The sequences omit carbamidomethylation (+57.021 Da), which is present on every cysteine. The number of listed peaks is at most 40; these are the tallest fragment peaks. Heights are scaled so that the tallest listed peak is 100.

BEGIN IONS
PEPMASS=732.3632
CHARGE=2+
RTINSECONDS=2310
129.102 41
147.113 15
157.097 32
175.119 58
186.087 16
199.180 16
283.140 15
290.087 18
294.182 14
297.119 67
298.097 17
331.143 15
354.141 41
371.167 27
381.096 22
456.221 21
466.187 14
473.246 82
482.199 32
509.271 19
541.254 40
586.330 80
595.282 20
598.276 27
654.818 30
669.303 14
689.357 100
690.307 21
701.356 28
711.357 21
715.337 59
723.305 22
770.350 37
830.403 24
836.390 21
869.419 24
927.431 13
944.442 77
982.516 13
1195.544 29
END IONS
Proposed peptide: [Acetyl]-LLGGHNEDLPSNR
Confidence: 99%
Other possibilities: none
PTMs: acetylation on the N-terminus
Error: -3.1 ppm
Cleavages seen: 9 of 12
Source protein: BUD13 homolog (BUD13, Q9BRD0)
Organism: Homo sapiens
Precursor neutral mass: 1462.712 Da
Order taken from the database: P10-N12
Fragment matches: {"y1": 175.119, "y4": 473.246, "y5": 586.330, "y6": 701.356, "y7": 830.403, "y8": 944.442, "y9++": 541.254, "y11": 1195.544, "y11++": 598.276, "y12++": 654.818, "y4-NH3": 456.221}

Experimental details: The origin of the sample is Homo sapiens. Sample conditions: clinical group: histologically normal; time: adult; material: monocytes; extract: basic reversed-phase peptide fractionation; method: basic reversed-phase fractionation, LTQ Orbitrap Elite; fraction: 03. Digestion of the proteins employed trypsin. The peptide ions were fragmented by HCD.